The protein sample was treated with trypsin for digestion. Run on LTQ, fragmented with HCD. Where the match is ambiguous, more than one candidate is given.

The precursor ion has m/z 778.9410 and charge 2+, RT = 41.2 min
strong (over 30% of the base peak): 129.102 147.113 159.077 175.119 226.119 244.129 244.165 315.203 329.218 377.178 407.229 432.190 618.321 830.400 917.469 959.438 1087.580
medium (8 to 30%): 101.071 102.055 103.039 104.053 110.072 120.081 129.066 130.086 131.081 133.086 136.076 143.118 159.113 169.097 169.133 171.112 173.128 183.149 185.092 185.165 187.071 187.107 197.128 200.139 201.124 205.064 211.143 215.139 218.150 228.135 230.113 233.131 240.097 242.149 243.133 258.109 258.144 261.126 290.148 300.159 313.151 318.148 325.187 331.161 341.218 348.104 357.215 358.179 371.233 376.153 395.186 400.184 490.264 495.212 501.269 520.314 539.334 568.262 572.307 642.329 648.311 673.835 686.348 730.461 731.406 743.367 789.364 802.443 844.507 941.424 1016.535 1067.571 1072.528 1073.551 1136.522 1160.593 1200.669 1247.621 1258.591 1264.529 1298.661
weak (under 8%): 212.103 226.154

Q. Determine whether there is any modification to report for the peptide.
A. No reportable modification.

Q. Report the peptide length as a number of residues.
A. 14 residues.

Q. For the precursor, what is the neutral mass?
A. Subtract 1.00728 from the m/z and multiply the result by 2: 1555.867 Da.

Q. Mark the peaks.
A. 147.113 = y1 +K; 244.165 = y2 +P; 407.229 = y3 +Y; 520.314 = y4 +I; 730.461 = y6 +PI; 844.507 = y7 +N; 1087.580 = y9 +NE; 1200.669 = y10 +I; 187.107 = b2 +VS; 244.129 = b3 +G; 357.215 = b4 +L; 129.102 = y1-18; 130.086 = y1-17; 226.154 = y2-18; 169.097 = b2-18; 226.119 = b3-18; 159.113 = a2; 329.218 = a4; 102.055 = imm. E; 136.076 = imm. Y

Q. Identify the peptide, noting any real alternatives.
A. VSGLINENPIIYPK, probability 99%
Probable co-eluting peptide: SAATSSNGVDSLSSGVDALQISDR, charge 3, m/z 779.71; its peaks: 159.077 = b2; 175.119 = y1; 230.113 = b3; 290.148 = y2; 331.161 = b4; 377.178 = y3; 490.264 = y4; 618.321 = y5; 731.406 = y6; 802.443 = y7; 917.469 = y8; 1016.535 = y9; 1160.593 = y11; 1247.621 = y12